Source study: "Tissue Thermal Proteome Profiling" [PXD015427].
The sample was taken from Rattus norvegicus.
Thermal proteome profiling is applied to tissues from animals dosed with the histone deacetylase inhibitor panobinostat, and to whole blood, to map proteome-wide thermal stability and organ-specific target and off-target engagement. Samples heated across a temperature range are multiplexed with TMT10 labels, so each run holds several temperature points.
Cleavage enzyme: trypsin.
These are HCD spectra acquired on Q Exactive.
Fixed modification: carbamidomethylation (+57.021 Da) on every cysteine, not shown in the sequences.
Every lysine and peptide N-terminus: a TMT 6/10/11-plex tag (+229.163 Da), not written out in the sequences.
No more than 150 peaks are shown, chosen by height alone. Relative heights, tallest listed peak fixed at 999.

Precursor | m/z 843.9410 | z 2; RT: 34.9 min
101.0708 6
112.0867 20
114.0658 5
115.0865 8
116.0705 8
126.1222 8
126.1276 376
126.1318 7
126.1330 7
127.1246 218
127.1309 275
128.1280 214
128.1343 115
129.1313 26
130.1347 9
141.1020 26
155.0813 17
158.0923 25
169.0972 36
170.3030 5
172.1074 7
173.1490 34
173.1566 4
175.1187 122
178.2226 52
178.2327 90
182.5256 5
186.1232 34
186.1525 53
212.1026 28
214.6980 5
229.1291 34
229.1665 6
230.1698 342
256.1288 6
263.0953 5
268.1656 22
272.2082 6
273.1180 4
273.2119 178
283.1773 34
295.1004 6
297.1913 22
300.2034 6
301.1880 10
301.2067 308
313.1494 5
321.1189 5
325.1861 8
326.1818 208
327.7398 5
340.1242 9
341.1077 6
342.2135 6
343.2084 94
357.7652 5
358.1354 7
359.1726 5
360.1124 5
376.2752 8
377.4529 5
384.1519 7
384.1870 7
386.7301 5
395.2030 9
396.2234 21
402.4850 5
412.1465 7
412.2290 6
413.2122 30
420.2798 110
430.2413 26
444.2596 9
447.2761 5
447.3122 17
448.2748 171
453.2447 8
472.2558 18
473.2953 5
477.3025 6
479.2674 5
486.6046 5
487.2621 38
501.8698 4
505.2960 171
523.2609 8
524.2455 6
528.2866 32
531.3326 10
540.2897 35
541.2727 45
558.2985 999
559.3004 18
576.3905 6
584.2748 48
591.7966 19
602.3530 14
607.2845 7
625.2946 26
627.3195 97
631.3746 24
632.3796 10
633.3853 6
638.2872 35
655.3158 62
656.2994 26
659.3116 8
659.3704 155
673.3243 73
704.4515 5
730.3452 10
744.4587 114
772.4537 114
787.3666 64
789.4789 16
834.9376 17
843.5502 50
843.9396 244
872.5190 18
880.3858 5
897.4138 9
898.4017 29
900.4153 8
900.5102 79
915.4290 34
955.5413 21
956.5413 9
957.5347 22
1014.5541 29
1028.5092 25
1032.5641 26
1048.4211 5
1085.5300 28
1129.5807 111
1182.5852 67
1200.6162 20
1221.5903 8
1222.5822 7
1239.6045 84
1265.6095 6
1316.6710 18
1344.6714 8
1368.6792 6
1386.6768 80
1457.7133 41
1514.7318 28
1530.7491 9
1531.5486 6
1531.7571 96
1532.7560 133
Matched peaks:
175.1187,y1
343.2084,y3
430.2413,y4
487.2621,y5
558.2985,y6
673.3243,y7
730.3452,y8
787.3666,y9
915.4290,y10
1028.5092,y11
1085.5300,y12
1182.5852,y13
591.7966,y13(2+)
1239.6045,y14
1386.6768,y15
301.2067,b1
448.2748,b2
505.2960,b3
602.3530,b4
659.3704,b5
772.4537,b6
900.5102,b7
957.5347,b8
1014.5541,b9
1129.5807,b10
1200.6162,b11
1344.6714,b13
158.0923,y1-NH3
229.1291,y2-NH3
326.1818,y3-NH3
412.2290,y4-H2O
413.2122,y4-NH3
540.2897,y6-H2O
541.2727,y6-NH3
655.3158,y7-H2O
656.2994,y7-NH3
897.4138,y10-H2O
898.4017,y10-NH3
1221.5903,y14-H2O
273.2119,a1
420.2798,a2
477.3025,a3
631.3746,a5
744.4587,a6
872.5190,a7
1316.6710,a13
834.9376,precursor-H2O(2+)
843.9396,precursor(2+)
141.1020,PA-CO internal
155.0813,GP internal
169.0972,PA internal
212.1026,GPG internal
256.1288,SPA internal
268.1656,PGL internal
313.1494,AGSP internal
325.1861,GPGL internal
358.1354,QGGN[Deamidated] internal
359.1726,FGPG internal
396.2234,PGLQ internal
453.2447,PGLQG internal
101.0708,Imm-Q
112.0867,Imm-R-NH3
230.1698,cleaved tag
126.1222,reporter
126.1276,reporter
126.1318,reporter
126.1330,reporter
127.1246,reporter
127.1309,reporter
128.1280,reporter
128.1343,reporter
129.1313,reporter
130.1347,reporter
559.3004,y6+i
632.3796,a5+i
633.3853,a5+2i
Rank 1: AFGPGLQGGN[Deamidated]AGSPAR
ID confidence: almost certain, 99%
Next best: nothing close
Modifications: deamidation on N10 | Elemental formula: C70[13C]4H116N21[15N]O23 | Theoretical neutral mass: 1685.8688 Da | Cleavages seen: 14 of 15 | From protein: Filamin A (Flna, A0A8I5ZV49) | Observed mass: 1685.867 Da | Order taken from the database: P14-A15